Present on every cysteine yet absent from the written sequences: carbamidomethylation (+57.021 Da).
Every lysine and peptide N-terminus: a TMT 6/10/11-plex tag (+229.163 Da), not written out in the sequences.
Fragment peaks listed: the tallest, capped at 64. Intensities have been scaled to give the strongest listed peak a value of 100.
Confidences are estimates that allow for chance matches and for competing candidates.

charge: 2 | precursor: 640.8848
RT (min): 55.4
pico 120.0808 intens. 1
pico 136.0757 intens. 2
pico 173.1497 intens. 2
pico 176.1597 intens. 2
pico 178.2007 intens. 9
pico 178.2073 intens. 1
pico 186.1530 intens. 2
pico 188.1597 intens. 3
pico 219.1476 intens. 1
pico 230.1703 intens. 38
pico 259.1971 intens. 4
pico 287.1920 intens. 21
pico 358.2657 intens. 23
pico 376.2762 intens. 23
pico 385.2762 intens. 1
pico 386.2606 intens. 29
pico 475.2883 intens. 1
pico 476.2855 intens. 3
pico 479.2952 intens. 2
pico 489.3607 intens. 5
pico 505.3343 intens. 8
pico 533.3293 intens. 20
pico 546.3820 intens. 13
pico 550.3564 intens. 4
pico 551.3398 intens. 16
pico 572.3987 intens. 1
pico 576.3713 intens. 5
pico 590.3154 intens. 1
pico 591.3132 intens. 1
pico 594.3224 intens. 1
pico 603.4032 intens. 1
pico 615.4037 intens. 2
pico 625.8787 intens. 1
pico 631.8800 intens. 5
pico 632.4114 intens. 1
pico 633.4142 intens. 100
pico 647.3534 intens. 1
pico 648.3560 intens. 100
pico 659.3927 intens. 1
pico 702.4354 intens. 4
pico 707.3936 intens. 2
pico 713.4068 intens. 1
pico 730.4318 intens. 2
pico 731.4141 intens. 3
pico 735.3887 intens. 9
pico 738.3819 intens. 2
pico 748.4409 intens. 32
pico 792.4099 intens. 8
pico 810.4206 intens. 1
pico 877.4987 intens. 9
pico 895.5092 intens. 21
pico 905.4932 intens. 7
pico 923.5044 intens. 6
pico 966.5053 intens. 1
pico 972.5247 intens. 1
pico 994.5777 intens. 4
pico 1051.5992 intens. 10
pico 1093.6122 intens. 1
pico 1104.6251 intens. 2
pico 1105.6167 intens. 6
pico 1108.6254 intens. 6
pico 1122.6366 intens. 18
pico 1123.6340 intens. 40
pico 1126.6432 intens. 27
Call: GVFN(deam)SGLK - 0.99
Molecular formula: C53[13C]8H99N11[15N]2O16; Share of listed intensity explained: 72%; Backbone bonds with an ion: 7 of 7; Taxon: Mus musculus; Order not fixed by the main ion series: none
Matched peaks: Imm-F 120.0808 | whole tag 230.1703 | a1 259.1971 | b1 287.1920 | a2 358.2657 | y1 376.2762 | b2 386.2606 | y2 489.3607 | a3 505.3343 | b3 533.3293 | y3 546.3820 | y4-H2O 615.4037 | precursor-H2O^2 631.8800 | y4 633.4142 | b4 648.3560 | a5 707.3936 | y5-H2O 730.4318 | y5-NH3 731.4141 | b5 735.3887 | y5 748.4409 | b6 792.4099 | y6-H2O 877.4987 | y6 895.5092 | b7 905.4932 | y7 994.5777

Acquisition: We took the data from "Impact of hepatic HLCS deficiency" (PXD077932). The sample was obtained from Mus musculus. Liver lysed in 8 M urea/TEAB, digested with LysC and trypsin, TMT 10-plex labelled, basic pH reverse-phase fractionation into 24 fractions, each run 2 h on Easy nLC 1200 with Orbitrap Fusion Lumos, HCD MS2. Conditions of this sample: run type: fraction series; material: liver; genotype: Hlcs floxed; time: 24 h fasted; tmt mix: eGFP-injected control and iCre-injected Hlcs liver knockout; fraction: 9. The proteins underwent trypsin digestion. These are HCD spectra acquired on Orbitrap Fusion Lumos.